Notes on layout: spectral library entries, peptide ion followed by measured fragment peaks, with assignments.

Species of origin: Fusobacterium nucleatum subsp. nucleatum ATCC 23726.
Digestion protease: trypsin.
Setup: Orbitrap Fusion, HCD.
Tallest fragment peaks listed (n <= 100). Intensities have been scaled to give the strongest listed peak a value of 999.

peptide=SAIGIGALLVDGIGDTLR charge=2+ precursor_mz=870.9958
Mz 1469.836 Int 115 = y15
Mz 1412.815 Int 51 = y14
Mz 1299.730 Int 631 = y13
Mz 1242.708 Int 144 = y12
Mz 1171.671 Int 277 = y11
Mz 1058.587 Int 471 = y10
Mz 1017.504 Int 171
Mz 1016.516 Int 59
Mz 945.503 Int 468 = y9
Mz 919.462 Int 30
Mz 916.456 Int 91
Mz 915.467 Int 32
Mz 846.435 Int 354 = y8
Mz 829.410 Int 29 = y8-NH3
Mz 801.424 Int 182
Mz 744.403 Int 29
Mz 731.407 Int 999 = y7
Mz 714.382 Int 37 = y7-NH3
Mz 683.411 Int 35 = b8
Mz 674.379 Int 52 = y6
Mz 673.366 Int 67
Mz 665.401 Int 54 = b8-H2O
Mz 570.327 Int 83 = b7
Mz 561.301 Int 148 = y5
Mz 558.338 Int 192
Mz 552.316 Int 121 = b7-H2O
Mz 544.276 Int 30 = y5-NH3
Mz 542.332 Int 40 = a7
Mz 525.342 Int 28
Mz 504.280 Int 47 = y4
Mz 497.347 Int 32
Mz 491.216 Int 36
Mz 487.301 Int 39
Mz 481.279 Int 78 = b6-H2O
Mz 480.320 Int 32
Mz 475.188 Int 39
Mz 457.242 Int 68
Mz 445.282 Int 57
Mz 442.268 Int 40 = b5
Mz 439.231 Int 86
Mz 424.257 Int 35 = b5-H2O
Mz 423.298 Int 30
Mz 417.288 Int 28
Mz 414.272 Int 57 = a5
Mz 412.257 Int 82
Mz 397.246 Int 51
Mz 389.252 Int 350 = y3
Mz 386.205 Int 39
Mz 384.262 Int 75
Mz 374.216 Int 82
Mz 368.194 Int 61
Mz 367.235 Int 60
Mz 362.103 Int 44
Mz 355.235 Int 63 = AIGI internal
Mz 355.199 Int 47
Mz 344.147 Int 28
Mz 340.224 Int 43
Mz 332.198 Int 40
Mz 329.183 Int 335 = b4
Mz 327.240 Int 44
Mz 324.229 Int 47
Mz 311.172 Int 190 = b4-H2O
Mz 310.214 Int 45
Mz 303.179 Int 29
Mz 301.188 Int 63 = a4
Mz 299.172 Int 111 = GIGA internal
Mz 298.214 Int 87
Mz 298.141 Int 31
Mz 288.204 Int 43 = y2
Mz 284.161 Int 49
Mz 274.104 Int 33 = GDT internal
Mz 272.161 Int 93 = b3
Mz 271.178 Int 63 = y2-NH3
Mz 270.146 Int 35
Mz 261.161 Int 59
Mz 258.146 Int 58
Mz 254.151 Int 79 = b3-H2O
Mz 253.192 Int 37
Mz 242.151 Int 109 = AIG internal
Mz 240.135 Int 42
Mz 233.166 Int 69
Mz 228.135 Int 55 = GIG internal
Mz 227.176 Int 34 = LL internal
Mz 227.140 Int 109
Mz 216.099 Int 31
Mz 213.160 Int 49 = LV internal
Mz 211.145 Int 73
Mz 198.088 Int 36
Mz 197.129 Int 63
Mz 187.145 Int 33
Mz 185.165 Int 87 = LV-CO internal
Mz 185.129 Int 167
Mz 183.150 Int 60
Mz 175.119 Int 213 = y1
Mz 173.455 Int 39
Mz 171.113 Int 71 = IG internal
Mz 159.077 Int 75 = b2
Mz 158.093 Int 28 = y1-NH3
Mz 157.134 Int 77
Mz 143.118 Int 45 = IG-CO internal
Reliability: 99%

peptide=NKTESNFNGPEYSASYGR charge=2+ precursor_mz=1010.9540
Mz 1778.764 Int 258 = y16
Mz 1761.748 Int 67 = y16-NH3
Mz 1760.749 Int 48 = y16-H2O
Mz 1677.717 Int 289 = y15
Mz 1660.701 Int 83 = y15-NH3
Mz 1659.709 Int 47 = y15-H2O
Mz 1548.675 Int 365 = y14
Mz 1531.655 Int 88 = y14-NH3
Mz 1530.665 Int 30 = y14-H2O
Mz 1461.642 Int 214 = y13
Mz 1444.622 Int 58 = y13-NH3
Mz 1347.599 Int 356 = y12
Mz 1330.591 Int 73
Mz 1329.620 Int 94
Mz 1305.686 Int 72
Mz 1200.530 Int 659 = y11
Mz 1183.507 Int 166 = y11-NH3
Mz 1182.523 Int 36 = y11-H2O
Mz 1177.603 Int 45
Mz 1176.615 Int 34
Mz 1168.524 Int 56
Mz 1166.484 Int 58
Mz 1124.577 Int 46
Mz 1113.578 Int 32
Mz 1086.487 Int 999 = y10
Mz 1069.468 Int 61 = y10-NH3
Mz 1068.475 Int 58 = y10-H2O
Mz 1029.466 Int 501 = y9
Mz 1002.445 Int 100 = precursor-NH3(2+)
Mz 993.440 Int 48
Mz 976.416 Int 37
Mz 962.555 Int 46
Mz 959.425 Int 91
Mz 958.927 Int 56
Mz 953.933 Int 44 = y17(2+)
Mz 950.419 Int 35
Mz 946.466 Int 101
Mz 935.424 Int 59 = b8
Mz 932.414 Int 54 = y8
Mz 919.389 Int 30
Mz 914.404 Int 33 = y8-H2O
Mz 844.482 Int 40
Mz 821.381 Int 77 = b7
Mz 803.371 Int 370 = y7
Mz 787.336 Int 33
Mz 786.345 Int 66 = y7-NH3
Mz 720.351 Int 32
Mz 674.313 Int 60 = b6
Mz 657.290 Int 44 = b6-NH3
Mz 640.307 Int 400 = y6
Mz 639.275 Int 54
Mz 579.243 Int 46
Mz 560.269 Int 64 = b5
Mz 553.274 Int 187 = y5
Mz 544.203 Int 31
Mz 542.259 Int 50 = b5-H2O
Mz 491.267 Int 32
Mz 482.237 Int 224 = y4
Mz 473.237 Int 110 = b4
Mz 456.210 Int 62 = b4-NH3
Mz 455.226 Int 70 = b4-H2O
Mz 438.200 Int 59
Mz 428.216 Int 38
Mz 395.205 Int 150 = y3
Mz 392.197 Int 53
Mz 387.188 Int 37
Mz 378.178 Int 49 = y3-NH3
Mz 369.177 Int 52
Mz 344.194 Int 208 = b3
Mz 327.167 Int 62 = b3-NH3
Mz 326.183 Int 70 = b3-H2O
Mz 318.130 Int 31 = TES internal
Mz 313.115 Int 31
Mz 309.157 Int 39
Mz 308.172 Int 49
Mz 291.146 Int 30
Mz 284.125 Int 40 = GPE internal
Mz 283.141 Int 40
Mz 282.157 Int 111
Mz 265.130 Int 77
Mz 258.145 Int 34
Mz 243.146 Int 441 = b2
Mz 240.135 Int 69
Mz 232.141 Int 149 = y2
Mz 231.098 Int 76 = TE internal
Mz 227.103 Int 60 = PE internal
Mz 226.119 Int 411 = b2-NH3
Mz 225.135 Int 90 = b2-H2O
Mz 215.114 Int 42 = y2-NH3
Mz 209.092 Int 425 = PE-H2O internal
Mz 208.108 Int 50
Mz 203.103 Int 32 = TE-CO internal
Mz 202.083 Int 31 = SN internal
Mz 198.124 Int 115
Mz 196.108 Int 67
Mz 185.129 Int 32
Mz 184.108 Int 158
Mz 175.119 Int 142 = y1
Mz 173.454 Int 151
Mz 158.093 Int 35 = y1-NH3
Reliability: 99%

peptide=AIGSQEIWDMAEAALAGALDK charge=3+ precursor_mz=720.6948
Mz 1331.602 Int 39 = b12
Mz 1275.632 Int 39 = y13
Mz 1202.558 Int 89 = b11
Mz 1160.604 Int 41 = y12
Mz 1131.520 Int 188 = b10
Mz 1113.510 Int 48 = b10-H2O
Mz 1029.563 Int 162 = y11
Mz 1018.436 Int 81
Mz 1000.478 Int 635 = b9
Mz 982.469 Int 69 = b9-H2O
Mz 958.526 Int 305 = y10
Mz 940.516 Int 65 = y10-H2O
Mz 885.451 Int 126 = b8
Mz 829.483 Int 511 = y9
Mz 816.358 Int 68
Mz 772.366 Int 45
Mz 758.445 Int 608 = y8
Mz 746.323 Int 40
Mz 701.327 Int 47
Mz 699.371 Int 400 = b7
Mz 687.408 Int 660 = y7
Mz 682.355 Int 51
Mz 681.361 Int 117 = b7-H2O
Mz 671.377 Int 81 = a7
Mz 654.351 Int 49
Mz 633.238 Int 76
Mz 601.783 Int 88
Mz 586.287 Int 347 = b6
Mz 584.308 Int 57
Mz 574.323 Int 999 = y6
Mz 569.267 Int 49
Mz 568.276 Int 132 = b6-H2O
Mz 566.264 Int 41
Mz 558.291 Int 39 = a6
Mz 556.312 Int 44 = y6-H2O
Mz 551.250 Int 48
Mz 544.243 Int 39 = EIWD internal
Mz 541.264 Int 43
Mz 515.249 Int 155
Mz 504.194 Int 40 = WDMA internal
Mz 503.285 Int 903 = y5
Mz 500.743 Int 40
Mz 497.311 Int 36
Mz 497.239 Int 73
Mz 495.259 Int 37
Mz 487.254 Int 46
Mz 473.202 Int 57
Mz 470.228 Int 40
Mz 457.243 Int 81 = b5
Mz 455.264 Int 93
Mz 447.157 Int 51 = DMAE internal
Mz 446.263 Int 199 = y4
Mz 440.217 Int 36 = b5-NH3
Mz 439.233 Int 47 = b5-H2O
Mz 433.156 Int 57 = WDM internal
Mz 428.216 Int 112
Mz 426.274 Int 37
Mz 415.200 Int 59 = IWD internal
Mz 402.164 Int 165 = GSQE internal
Mz 398.278 Int 35
Mz 384.226 Int 130
Mz 384.153 Int 40
Mz 375.226 Int 343 = y3
Mz 371.194 Int 69 = QEI internal
Mz 367.199 Int 45
Mz 357.179 Int 90 = GALD internal
Mz 356.231 Int 70
Mz 345.142 Int 51 = SQE internal
Mz 343.163 Int 41 = AEAA internal
Mz 339.204 Int 80
Mz 332.129 Int 87 = MAE internal
Mz 329.184 Int 39 = b4
Mz 318.113 Int 66 = DMA internal
Mz 315.131 Int 43
Mz 313.189 Int 182 = ALAG internal
Mz 302.115 Int 224 = WD internal
Mz 300.157 Int 44 = ALD internal
Mz 285.194 Int 120
Mz 285.088 Int 135
Mz 273.121 Int 49 = GSQ internal
Mz 272.125 Int 152 = AEA internal
Mz 271.142 Int 51
Mz 262.141 Int 501 = y2
Mz 258.110 Int 83 = QE internal
Mz 256.167 Int 71 = AAL internal
Mz 247.076 Int 72 = DM internal
Mz 244.130 Int 76 = y2-H2O
Mz 242.151 Int 173 = b3
Mz 229.119 Int 50 = LD internal
Mz 226.120 Int 78
Mz 219.081 Int 54 = DM-CO internal
Mz 216.099 Int 37 = SQ internal
Mz 203.086 Int 51 = MA internal
Mz 201.088 Int 324 = AE internal
Mz 200.104 Int 124 = AGA internal
Mz 185.129 Int 215 = b2
Mz 175.091 Int 37 = MA-CO internal
Mz 173.093 Int 97 = AE-CO internal
Mz 159.092 Int 171 = imm W
Mz 157.134 Int 401 = a2
Reliability: 99%

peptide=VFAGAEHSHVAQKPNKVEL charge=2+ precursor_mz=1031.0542
Mz 1486.815 Int 157 = y13
Mz 1362.693 Int 697 = b13
Mz 1349.757 Int 276 = y12
Mz 1345.678 Int 95 = b13-NH3
Mz 1324.635 Int 211
Mz 1307.617 Int 145
Mz 1262.724 Int 225 = y11
Mz 1234.599 Int 540 = b12
Mz 1229.686 Int 128
Mz 1161.576 Int 915
Mz 1125.665 Int 151 = y10
Mz 1123.565 Int 101
Mz 1116.566 Int 155
Mz 1106.540 Int 485 = b11
Mz 1101.626 Int 113
Mz 1089.620 Int 110
Mz 1035.502 Int 832 = b10
Mz 1026.596 Int 299 = y9
Mz 1022.543 Int 192 = precursor-NH3(2+)
Mz 1022.044 Int 133 = precursor-H2O(2+)
Mz 1014.560 Int 247
Mz 1013.570 Int 162
Mz 1007.506 Int 373 = a10
Mz 988.466 Int 120
Mz 987.562 Int 160
Mz 965.502 Int 292 = b18(2+)
Mz 944.483 Int 119
Mz 936.435 Int 771 = b9
Mz 918.426 Int 308 = b9-H2O
Mz 908.443 Int 346 = a9
Mz 907.980 Int 121 = y17(2+)
Mz 900.980 Int 322 = b17(2+)
Mz 898.400 Int 474
Mz 895.501 Int 95
Mz 891.976 Int 454 = b17-H2O(2+)
Mz 886.984 Int 116
Mz 883.466 Int 105
Mz 878.472 Int 103
Mz 851.447 Int 252 = b16(2+)
Mz 842.937 Int 207 = b16-NH3(2+)
Mz 842.438 Int 156 = b16-H2O(2+)
Mz 827.499 Int 357 = y7
Mz 817.407 Int 98
Mz 807.409 Int 98
Mz 799.376 Int 499 = b8
Mz 789.366 Int 193
Mz 788.416 Int 159
Mz 781.365 Int 188 = b8-H2O
Mz 777.912 Int 113
Mz 771.376 Int 99 = a8
Mz 768.909 Int 96
Mz 766.459 Int 259
Mz 748.449 Int 117
Mz 744.412 Int 106 = y13(2+) isotope
Mz 743.911 Int 98 = y13(2+)
Mz 736.390 Int 354
Mz 718.329 Int 97
Mz 712.343 Int 488 = b7
Mz 699.406 Int 858 = y6
Mz 689.350 Int 95
Mz 684.349 Int 365 = a7
Mz 660.324 Int 103
Mz 653.317 Int 95
Mz 651.359 Int 179
Mz 576.265 Int 125
Mz 575.283 Int 192 = b6
Mz 568.310 Int 353 = PNKVE internal
Mz 567.363 Int 179
Mz 564.325 Int 170
Mz 553.239 Int 98
Mz 540.232 Int 171
Mz 488.309 Int 269 = y4
Mz 468.294 Int 110 = KPNK internal
Mz 466.206 Int 104
Mz 462.222 Int 109
Mz 439.267 Int 717 = PNKV internal
Mz 425.204 Int 138
Mz 421.257 Int 240
Mz 406.195 Int 143
Mz 362.172 Int 110
Mz 347.172 Int 130 = FAGA internal
Mz 344.146 Int 114
Mz 340.199 Int 999 = KPN internal
Mz 327.204 Int 190
Mz 324.168 Int 152 = SHV internal
Mz 323.172 Int 312
Mz 310.177 Int 221
Mz 299.172 Int 105 = VAQ internal
Mz 276.135 Int 96 = FAG internal
Mz 262.140 Int 103
Mz 247.145 Int 435 = b2
Mz 246.091 Int 109
Mz 243.146 Int 177 = NK internal
Mz 226.119 Int 95
Mz 225.099 Int 177 = HS internal
Mz 219.150 Int 510 = a2
Mz 212.103 Int 440 = PN internal
Mz 200.103 Int 101 = AQ internal
Mz 175.119 Int 144
Mz 173.453 Int 129
Reliability: 90%

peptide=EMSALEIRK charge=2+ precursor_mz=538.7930
Mz 989.454 Int 20
Mz 932.431 Int 81
Mz 816.495 Int 514 = y7
Mz 801.391 Int 817
Mz 799.472 Int 30 = y7-NH3
Mz 798.482 Int 24 = y7-H2O
Mz 784.366 Int 39
Mz 783.378 Int 25
Mz 729.463 Int 188 = y6
Mz 688.400 Int 154
Mz 670.390 Int 33
Mz 658.426 Int 296 = y5
Mz 638.327 Int 999
Mz 621.302 Int 59
Mz 601.367 Int 69
Mz 545.342 Int 305 = y4
Mz 531.166 Int 21
Mz 530.331 Int 96
Mz 529.788 Int 31 = precursor-H2O(2+)
Mz 528.316 Int 24 = y4-NH3
Mz 527.331 Int 39 = y4-H2O
Mz 508.203 Int 35
Mz 499.691 Int 20
Mz 475.263 Int 518
Mz 474.272 Int 22 = y8(2+)
Mz 462.146 Int 24
Mz 458.236 Int 40
Mz 441.211 Int 24
Mz 417.247 Int 84
Mz 416.299 Int 268 = y3
Mz 411.171 Int 24
Mz 408.751 Int 57 = y7(2+)
Mz 401.203 Int 26 = SALE internal
Mz 401.150 Int 56 = b4-H2O
Mz 399.273 Int 31 = y3-NH3
Mz 399.236 Int 26 = EIR internal
Mz 394.145 Int 28
Mz 383.139 Int 72
Mz 381.109 Int 27
Mz 377.184 Int 27
Mz 376.195 Int 185
Mz 373.155 Int 30
Mz 365.235 Int 26 = y6(2+)
Mz 359.168 Int 135
Mz 355.144 Int 64
Mz 342.141 Int 62
Mz 341.157 Int 34
Mz 330.113 Int 165 = b3-H2O
Mz 329.717 Int 58 = y5(2+)
Mz 327.135 Int 95
Mz 312.102 Int 93
Mz 308.125 Int 23
Mz 303.215 Int 57 = y2
Mz 302.118 Int 27
Mz 299.139 Int 130
Mz 295.112 Int 37
Mz 294.182 Int 42
Mz 290.115 Int 21 = MSA internal
Mz 288.204 Int 79
Mz 286.188 Int 33 = y2-NH3
Mz 276.102 Int 153
Mz 272.161 Int 31 = SAL internal
Mz 272.136 Int 31
Mz 267.117 Int 150
Mz 263.139 Int 36
Mz 263.103 Int 60
Mz 262.152 Int 55
Mz 261.156 Int 23
Mz 261.091 Int 57 = b2
Mz 251.151 Int 25
Mz 245.125 Int 64
Mz 243.134 Int 44
Mz 243.080 Int 65 = b2-H2O
Mz 235.145 Int 62
Mz 233.096 Int 297 = a2
Mz 231.080 Int 75
Mz 223.156 Int 30
Mz 222.095 Int 52
Mz 215.139 Int 30
Mz 215.085 Int 53
Mz 202.083 Int 29
Mz 185.092 Int 327
Mz 175.119 Int 154
Mz 173.453 Int 86
Mz 167.082 Int 240
Mz 159.077 Int 39
Mz 158.093 Int 48
Mz 157.134 Int 25
Mz 147.113 Int 44 = y1
Mz 145.061 Int 69
Mz 136.076 Int 475
Mz 131.082 Int 57
Mz 130.086 Int 42 = y1-NH3
Mz 129.102 Int 96 = y1-H2O
Mz 120.081 Int 20
Mz 117.066 Int 41
Mz 113.071 Int 38
Mz 112.087 Int 26 = imm R-NH3
Mz 110.071 Int 55
Mz 104.053 Int 739 = imm M
Reliability: 99%